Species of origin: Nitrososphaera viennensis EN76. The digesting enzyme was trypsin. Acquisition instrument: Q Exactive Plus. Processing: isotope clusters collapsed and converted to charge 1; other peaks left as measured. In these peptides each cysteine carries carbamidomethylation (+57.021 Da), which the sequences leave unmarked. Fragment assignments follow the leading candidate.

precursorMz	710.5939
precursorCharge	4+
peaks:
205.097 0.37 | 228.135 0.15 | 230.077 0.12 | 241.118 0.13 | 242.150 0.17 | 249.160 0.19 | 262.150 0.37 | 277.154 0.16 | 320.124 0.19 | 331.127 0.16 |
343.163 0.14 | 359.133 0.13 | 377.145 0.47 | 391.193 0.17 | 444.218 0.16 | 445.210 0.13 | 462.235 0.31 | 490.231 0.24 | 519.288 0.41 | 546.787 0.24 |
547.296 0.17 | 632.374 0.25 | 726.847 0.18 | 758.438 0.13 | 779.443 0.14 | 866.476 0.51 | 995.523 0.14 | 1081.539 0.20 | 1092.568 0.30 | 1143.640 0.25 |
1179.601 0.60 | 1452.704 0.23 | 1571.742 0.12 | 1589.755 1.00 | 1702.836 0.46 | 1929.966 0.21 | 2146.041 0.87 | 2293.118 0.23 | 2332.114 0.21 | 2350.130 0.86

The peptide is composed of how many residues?
Residue count: 26.

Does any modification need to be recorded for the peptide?
No, none to report.

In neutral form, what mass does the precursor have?
First m/z − 1.00728, then × 4: 2838.346 Da.

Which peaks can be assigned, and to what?
y2 +SR	262.150
y3 +E	391.193
y4 +K	519.288
y5 +I	632.374
y6 +F	779.443
y7 +S	866.476
y8 +E	995.523
y9 +P	1092.568
y9^2	546.787
y10 +S	1179.601
y13 +ASD	1452.704
y13^2	726.847
y14 +H	1589.755
y15 +I	1702.836
y17 +NI	1929.966
y19 +TD	2146.041
y20 +F	2293.118
y21 +G	2350.130
b3 +GDF	320.124
b4 +G	377.145
b5 +L	490.231
y14-H2O	1571.742
y21-H2O	2332.114
b4-H2O	359.133
a5	462.235
int. FG	205.097
int. NI	228.135
int. DN	230.077
int. TDN	331.127
int. DNI	343.163

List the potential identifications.
GDFGLGFTDNIIHASDSPESFIKESR
Match confidence: 99%